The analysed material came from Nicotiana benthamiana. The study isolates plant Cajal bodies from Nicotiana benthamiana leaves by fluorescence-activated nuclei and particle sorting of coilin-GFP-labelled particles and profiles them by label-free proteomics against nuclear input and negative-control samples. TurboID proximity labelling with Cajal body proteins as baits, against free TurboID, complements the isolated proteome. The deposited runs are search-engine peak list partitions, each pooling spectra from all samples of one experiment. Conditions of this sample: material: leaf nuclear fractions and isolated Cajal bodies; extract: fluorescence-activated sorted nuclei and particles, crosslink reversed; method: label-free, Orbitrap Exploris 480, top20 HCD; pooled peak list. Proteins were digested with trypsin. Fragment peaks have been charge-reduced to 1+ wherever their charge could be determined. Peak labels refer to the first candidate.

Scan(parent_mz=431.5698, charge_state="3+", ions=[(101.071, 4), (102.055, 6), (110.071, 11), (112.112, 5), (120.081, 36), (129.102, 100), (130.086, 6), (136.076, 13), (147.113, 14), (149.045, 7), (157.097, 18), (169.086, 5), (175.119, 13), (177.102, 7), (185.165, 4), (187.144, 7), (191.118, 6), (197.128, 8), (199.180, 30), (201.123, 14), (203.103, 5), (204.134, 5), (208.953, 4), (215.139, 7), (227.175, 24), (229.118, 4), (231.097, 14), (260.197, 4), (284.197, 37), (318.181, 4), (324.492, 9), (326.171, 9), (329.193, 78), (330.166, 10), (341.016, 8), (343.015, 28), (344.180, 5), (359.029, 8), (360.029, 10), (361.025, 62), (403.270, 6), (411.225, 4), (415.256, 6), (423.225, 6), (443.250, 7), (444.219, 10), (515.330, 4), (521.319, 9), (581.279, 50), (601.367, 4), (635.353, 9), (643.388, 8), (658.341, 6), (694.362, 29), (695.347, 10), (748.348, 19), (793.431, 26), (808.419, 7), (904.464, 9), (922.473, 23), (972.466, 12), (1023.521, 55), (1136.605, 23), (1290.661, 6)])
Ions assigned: y1 +R at 175.119; y3 +PG at 329.193; y4 +D at 444.219; y5 +H at 581.279; y6 +I at 694.362; y7 +V at 793.431; y8 +E at 922.473; y9 +T at 1023.521; y10 +I at 1136.605; b2 +GV at 157.097; y8-H2O at 904.464; a2 at 129.102; internal IT-CO at 187.144; internal IT-H2O at 197.128; internal EV-CO at 201.123; internal TE-CO at 203.103; internal IT at 215.139; internal EV at 229.118; internal TE at 231.097; internal ITE-H2O at 326.171; internal TEV at 330.166; internal ITE at 344.180; internal VITE at 443.250; imm. E at 102.055; imm. H at 110.071
Best hit: GVITEVIHDPGR
Conf.: firm
Modifications: none
Formula: C56H93N17O18
Bond coverage: 9 of 11
Order not shown by the fragments: G1-V2, P10-G11